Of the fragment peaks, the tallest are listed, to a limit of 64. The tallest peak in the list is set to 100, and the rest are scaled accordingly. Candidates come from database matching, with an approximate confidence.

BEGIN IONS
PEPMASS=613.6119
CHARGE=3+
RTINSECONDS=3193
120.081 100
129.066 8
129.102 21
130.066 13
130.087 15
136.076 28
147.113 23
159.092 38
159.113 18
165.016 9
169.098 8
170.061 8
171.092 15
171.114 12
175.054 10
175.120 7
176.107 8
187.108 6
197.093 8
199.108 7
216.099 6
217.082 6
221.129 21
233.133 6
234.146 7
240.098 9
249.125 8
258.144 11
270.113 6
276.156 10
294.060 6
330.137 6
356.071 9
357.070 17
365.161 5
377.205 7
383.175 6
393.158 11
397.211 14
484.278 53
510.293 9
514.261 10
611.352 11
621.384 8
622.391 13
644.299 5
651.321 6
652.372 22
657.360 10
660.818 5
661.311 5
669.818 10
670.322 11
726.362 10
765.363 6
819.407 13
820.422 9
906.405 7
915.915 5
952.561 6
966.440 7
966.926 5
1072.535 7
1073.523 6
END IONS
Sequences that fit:
1. TPPTM(ox)DTDGSYFLYSK	likely
2. TPP(ox)TMDTDGSYFLYSK	unlikely
The fragments leave the site open.
Observed mass: 1837.814 Da
Marked peaks for the first candidate: y1 at 147.113; y2 at 234.146; y4 at 510.293; y5 at 657.360; y6 at 820.422; b2 at 199.108; b4 at 397.211; y1-H2O at 129.102; y1-NH3 at 130.087; a2 at 171.114; immonium F at 120.081; immonium Y at 136.076

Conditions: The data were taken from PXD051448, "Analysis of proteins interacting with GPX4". The specimen is from Homo sapiens. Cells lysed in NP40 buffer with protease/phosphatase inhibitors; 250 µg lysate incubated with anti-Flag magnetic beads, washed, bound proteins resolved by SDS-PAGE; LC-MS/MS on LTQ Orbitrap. Sample conditions: strain: A375; material: cell lysate; genotype: empty vector; extract: anti-Flag immunoprecipitation. Protease for the digest: trypsin. Tandem mass spectra were obtained on LTQ Orbitrap by means of HCD fragmentation.